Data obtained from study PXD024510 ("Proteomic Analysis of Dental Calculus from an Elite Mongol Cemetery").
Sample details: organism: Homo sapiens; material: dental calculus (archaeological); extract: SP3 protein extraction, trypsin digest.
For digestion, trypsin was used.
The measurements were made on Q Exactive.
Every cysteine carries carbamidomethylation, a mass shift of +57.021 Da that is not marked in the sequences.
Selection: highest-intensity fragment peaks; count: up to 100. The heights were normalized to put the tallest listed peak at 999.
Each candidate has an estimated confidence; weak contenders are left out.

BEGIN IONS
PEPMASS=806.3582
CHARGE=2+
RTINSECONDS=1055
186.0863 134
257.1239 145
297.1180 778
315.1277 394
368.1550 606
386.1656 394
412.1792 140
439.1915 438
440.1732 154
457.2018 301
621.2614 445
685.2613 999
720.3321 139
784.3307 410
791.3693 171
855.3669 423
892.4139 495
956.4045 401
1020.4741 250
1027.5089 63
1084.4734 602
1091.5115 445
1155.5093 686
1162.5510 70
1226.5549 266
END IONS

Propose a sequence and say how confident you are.
EANAAAQTAVSM[+15.9949]RM[+15.9949]E [0.99]

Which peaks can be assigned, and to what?
186.0863 int. AN
257.1239 int. ANA
297.1180 b3-H2O
315.1277 b3
368.1550 b4-H2O
386.1656 b4
439.1915 b5-H2O
440.1732 b5-NH3
457.2018 b5
621.2614 y5-CH4SO
685.2613 y5
720.3321 y6-CH4SO
784.3307 y6
791.3693 y7-CH4SO
855.3669 y7
892.4139 y8-CH4SO
1020.4741 y9-CH4SO
1084.4734 y9
1091.5115 y10-CH4SO
1155.5093 y10
1162.5510 y11-CH4SO
1226.5549 y11

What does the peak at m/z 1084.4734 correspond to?
The identity of the m/z 1084.4734 peak is y9: the last 9 residues (QTAVSMRME), charge 1+.